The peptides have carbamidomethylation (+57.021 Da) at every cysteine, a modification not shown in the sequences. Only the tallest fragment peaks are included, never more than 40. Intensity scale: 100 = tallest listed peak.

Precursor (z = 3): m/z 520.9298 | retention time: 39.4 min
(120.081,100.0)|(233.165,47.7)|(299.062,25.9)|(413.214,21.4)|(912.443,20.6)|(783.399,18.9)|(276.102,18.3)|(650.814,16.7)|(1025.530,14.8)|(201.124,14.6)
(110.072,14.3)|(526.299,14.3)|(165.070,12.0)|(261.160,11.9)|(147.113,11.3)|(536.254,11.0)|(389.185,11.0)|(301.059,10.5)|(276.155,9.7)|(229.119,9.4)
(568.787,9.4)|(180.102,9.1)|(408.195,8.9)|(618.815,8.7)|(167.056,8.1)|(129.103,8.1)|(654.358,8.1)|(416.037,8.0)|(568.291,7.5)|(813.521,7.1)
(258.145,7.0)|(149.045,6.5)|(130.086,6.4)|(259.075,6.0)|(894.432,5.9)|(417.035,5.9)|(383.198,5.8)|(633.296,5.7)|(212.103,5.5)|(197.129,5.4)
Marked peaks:
* 120.081 = imm F
* 233.165 = a2
* 413.214 = y3
* 912.443 = y7
* 783.399 = y6
* 276.102 = int. M[+15.9949]Q
* 650.814 = y10^2
* 1025.530 = y8
* 110.072 = imm H
* 526.299 = y4
* 261.160 = b2
* 147.113 = y1
* 536.254 = b4
* 389.185 = int. LM[+15.9949]Q
* 276.155 = y2
* 568.787 = y9-NH3^2
* 408.195 = b3
* 618.815 = y10-CH4SO^2
* 129.103 = y1-H2O
* 654.358 = y5
* 568.291 = y9-H2O^2
* 258.145 = y2-H2O
* 130.086 = y1-NH3
* 894.432 = y7-H2O
* 383.198 = y6-H2O^2
Plausible peptides:
- FLM[+15.9949]QLEEQLHEK (99%)
Error: +1.4 ppm; Cleavages seen: 10 of 11; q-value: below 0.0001; Source protein: ATP-dependent Clp protease ATP-binding subunit ClpA (clpA, Q0K794); Position in protein: 666-677; Taxon: Cupriavidus necator; Precursor neutral mass: 1559.768 Da; Order not shown by the fragments: F1-L2

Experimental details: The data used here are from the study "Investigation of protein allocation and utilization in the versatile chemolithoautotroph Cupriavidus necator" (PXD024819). Taxon: Cupriavidus necator H16. Experimental condition: strain: H16 (DSM 428); genome: GCA_000009285.2; material: whole cells; setting: chemostat steady state; medium: minimal medium, ammonium limitation (fructose carbon source); dilution rate: 0.25 per hour. Proteolytic enzyme: trypsin. MS/MS on Q Exactive HF, fragmentation by HCD.